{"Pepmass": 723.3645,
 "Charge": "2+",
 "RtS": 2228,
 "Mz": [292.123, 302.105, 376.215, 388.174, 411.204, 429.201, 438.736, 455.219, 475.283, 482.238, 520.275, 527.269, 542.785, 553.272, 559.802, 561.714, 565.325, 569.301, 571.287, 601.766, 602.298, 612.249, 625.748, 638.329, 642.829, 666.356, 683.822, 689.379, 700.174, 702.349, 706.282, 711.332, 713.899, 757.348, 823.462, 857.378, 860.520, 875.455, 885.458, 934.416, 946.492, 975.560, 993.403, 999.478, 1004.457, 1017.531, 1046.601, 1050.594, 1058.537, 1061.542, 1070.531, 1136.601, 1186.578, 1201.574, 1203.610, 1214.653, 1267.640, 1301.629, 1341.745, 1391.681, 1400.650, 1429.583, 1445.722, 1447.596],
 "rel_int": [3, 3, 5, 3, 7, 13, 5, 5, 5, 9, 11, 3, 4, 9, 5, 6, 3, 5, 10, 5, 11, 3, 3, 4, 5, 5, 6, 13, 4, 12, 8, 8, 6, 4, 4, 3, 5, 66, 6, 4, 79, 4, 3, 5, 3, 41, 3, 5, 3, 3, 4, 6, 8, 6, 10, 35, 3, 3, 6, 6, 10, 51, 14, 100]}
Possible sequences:
1. ELWAAWDVVTQK: 99%
PTMs: none | Molecular formula: C68H100N16O19 | Theoretical neutral mass: 1444.7351 Da | Mass error: -14.3 ppm | Matched intensity: 39% | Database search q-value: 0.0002 | Source protein: Uncharacterized protein (PDIGIT_LOCUS15477, A0A9W4UX14) | Protein positions: 369-380 | Order taken from the database: E1-L2, D7-V8, T10-K12
What each peak is: y3 = 376.22, b3-H2O = 411.20, y4 = 475.28, b4-H2O = 482.24, b5-H2O = 553.27, b5 = 571.29, y10++ = 602.30, y6 = 689.38, y7 = 875.46, y8 = 946.49, y9 = 1017.53, b9 = 1070.53, y10-NH3 = 1186.58, y10 = 1203.61

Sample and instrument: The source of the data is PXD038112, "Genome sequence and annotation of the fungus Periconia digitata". Taxonomy: Periconia digitata. Mycelium ground in liquid nitrogen, sequential Tris/NaCl/urea/guanidine extraction, reduction, alkylation, trypsin digestion, C18 cleanup; nanoUHPLC timsTOF Pro PASEF DDA, Aurora C18 column, 57 min gradient. Sample conditions: strain: Y3 (CNCM I-4278); material: mycelium. Peptides were produced with trypsin as the protease. Instrument: timsTOF Pro.